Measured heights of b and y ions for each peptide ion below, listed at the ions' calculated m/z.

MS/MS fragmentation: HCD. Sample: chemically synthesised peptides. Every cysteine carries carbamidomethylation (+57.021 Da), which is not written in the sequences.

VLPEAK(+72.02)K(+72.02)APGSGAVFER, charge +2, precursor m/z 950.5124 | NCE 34
(175.119 59) y1
(213.160 4) b2
(451.230 5) y3
(678.357 4) y6
(710.408 3) b6
(765.389 5) y7
(822.410 5) y8
(844.436 13) y15++
(919.463 100) y9
(990.500 59) y10
(1190.616 38) y11
(1390.733 15) y12
(1461.770 10) y13
(1590.812 3) y14
(1687.865 8) y15

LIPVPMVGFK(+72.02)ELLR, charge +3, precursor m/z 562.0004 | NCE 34
(175.119 55) y1
(227.175 44) b2
(288.203 28) y2
(530.330 100) y4
(631.352 50) y10++
(730.446 79) y5
(934.536 95) y7
(1033.604 97) y8
(1261.697 48) y10

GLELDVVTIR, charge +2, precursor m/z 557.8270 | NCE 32
(171.113 58) b2
(175.119 49) y1
(288.203 6) y2
(300.155 38) b3
(351.711 9) y6++
(389.251 19) y3
(408.253 2) y7++
(488.319 29) y4
(587.388 100) y5
(702.414 45) y6
(726.403 1) b7
(815.499 29) y7
(827.451 12) b8
(944.541 23) y8

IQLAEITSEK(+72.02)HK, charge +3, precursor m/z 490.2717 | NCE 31
(147.113 73) y1
(242.150 72) b2
(284.172 28) y2
(350.685 12) y5++
(355.234 12) b3
(401.209 13) y6++
(426.271 5) b4
(484.288 29) y3
(522.272 21) y8++
(555.314 14) b5
(557.791 10) y9++
(614.333 36) y10++
(661.851 2) b11++
(700.362 32) y5
(801.410 100) y6
(914.494 26) y7
(1043.537 18) y8
(1114.574 11) y9

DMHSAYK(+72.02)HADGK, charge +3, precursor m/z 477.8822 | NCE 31
(147.113 100) y1
(204.134 47) y2
(247.075 4) b2
(264.132 4) y5++
(319.161 7) y3
(364.190 2) y6++
(384.134 12) b3
(390.198 17) y4
(445.722 5) y7++
(453.195 1) b7++
(471.166 3) b4
(481.241 8) y8++
(521.724 3) b8++
(524.757 12) y9++
(527.257 18) y5
(542.203 6) b5
(557.243 2) b9++
(593.286 17) y10++
(614.756 14) b10++
(643.267 3) b11++
(705.266 4) b6
(727.373 8) y6
(890.437 3) y7
(905.382 3) b7
(961.474 3) y8
(1048.506 2) y9

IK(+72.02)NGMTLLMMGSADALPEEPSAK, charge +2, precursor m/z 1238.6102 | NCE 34
(147.113 8) y1
(218.150 5) y2
(314.207 17) b2
(402.235 50) y4
(428.250 9) b3
(531.277 11) y5
(757.373 100) y7
(870.457 8) y8
(941.494 11) y9
(1056.521 7) y10
(1127.558 6) y11
(1271.611 12) y13
(1402.652 8) y14
(1533.692 6) y15
(1646.776 5) y16

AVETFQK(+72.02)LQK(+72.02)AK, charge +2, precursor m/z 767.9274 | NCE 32
(147.113 100) y1
(171.113 41) b2
(218.150 22) y2
(300.155 14) b3
(401.203 15) b4
(418.266 24) y3
(430.266 1) y6++
(494.295 3) y7++
(546.325 13) y4
(548.271 3) b5
(567.830 2) y8++
(659.409 20) y5
(676.330 8) b6
(859.525 8) y6
(987.583 13) y7
(1134.652 6) y8
(1235.699 7) y9
(1364.742 6) y10

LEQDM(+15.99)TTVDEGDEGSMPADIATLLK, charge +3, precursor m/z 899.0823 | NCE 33
(147.113 18) y1
(243.134 9) b2
(260.197 8) y2
(371.193 5) b3
(471.287 18) y9++
(474.329 6) y4
(486.219 6) b4
(545.366 9) y5
(633.255 7) b5
(658.450 7) y6
(773.477 9) y7
(844.514 8) y8
(934.419 5) b8
(941.567 100) y9
(1049.446 8) b9
(1072.607 14) y10
(1216.661 17) y12
(1517.752 5) y15

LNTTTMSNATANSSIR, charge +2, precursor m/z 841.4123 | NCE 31
(175.119 100) y1
(228.134 85) b2
(288.203 18) y2
(329.182 71) b3
(375.235 10) y3
(430.230 51) b4
(462.267 20) y4
(576.310 18) y5
(647.347 49) y6
(748.395 50) y7
(749.350 2) b7
(819.432 32) y8
(933.475 37) y9
(1020.507 58) y10
(1035.478 3) b10
(1151.547 47) y11
(1252.595 18) y12
(1307.590 4) b13
(1353.643 6) y13
(1454.690 8) y14

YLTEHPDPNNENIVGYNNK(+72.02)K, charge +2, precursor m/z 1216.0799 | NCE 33
(147.113 15) y1
(277.155 22) b2
(347.229 44) y2
(461.272 25) y3
(507.245 10) b4
(575.315 32) y4
(644.304 77) b5
(738.378 23) y5
(795.400 100) y6
(856.384 68) b7
(894.468 38) y7
(1078.006 10) y18++
(1121.595 17) y9
(1250.638 15) y10
(1310.565 16) b11
(1424.608 30) b12
(1537.692 24) b13
(1575.776 57) y13
(1636.760 20) b14
(1787.856 24) y15

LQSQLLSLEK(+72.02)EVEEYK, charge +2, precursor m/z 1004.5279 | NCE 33
(147.113 23) y1
(242.150 100) b2
(310.176 46) y2
(329.182 99) b3
(439.219 34) y3
(457.241 25) b4
(568.261 55) y4
(570.325 17) b5
(667.330 40) y5
(671.367 7) b11++
(683.409 3) b6
(796.372 37) y6
(996.488 39) y7
(1125.531 38) y8
(1238.615 27) y9
(1325.647 79) y10
(1438.731 47) y11
(1551.815 15) y12
(1679.874 2) y13
(1766.906 11) y14

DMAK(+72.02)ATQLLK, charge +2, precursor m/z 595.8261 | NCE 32
(147.113 46) y1
(247.075 92) b2
(260.197 37) y2
(295.136 1) b5++
(318.112 15) b3
(373.281 11) y3
(437.274 21) y7++
(466.231 1) b8++
(472.792 18) y8++
(501.340 10) y4
(518.228 6) b4
(589.265 8) b5
(602.387 30) y5
(673.424 100) y6
(818.371 5) b7
(873.540 52) y7
(944.578 63) y8
(1044.539 2) b9

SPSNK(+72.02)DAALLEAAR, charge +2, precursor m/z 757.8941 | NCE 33
(175.119 27) y1
(185.092 30) b2
(246.156 8) y2
(272.124 12) b3
(317.193 22) y3
(386.167 15) b4
(446.236 22) y4
(559.320 31) y5
(565.314 2) y10++
(586.283 11) b5
(672.404 33) y6
(701.310 9) b6
(714.378 23) y13++
(743.441 45) y7
(772.347 1) b7
(814.478 64) y8
(843.384 3) b8
(929.505 100) y9
(956.468 3) b9
(1129.621 41) y10
(1243.664 30) y11
(1330.696 48) y12
(1340.669 3) b13

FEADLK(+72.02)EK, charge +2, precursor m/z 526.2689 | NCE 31
(147.113 13) y1
(276.155 13) y2
(277.118 51) b2
(295.181 1) y4++
(348.155 4) b3
(352.695 1) y5++
(463.182 3) b4
(476.271 17) y3
(589.356 26) y4
(704.383 14) y5
(775.420 100) y6
(904.462 30) y7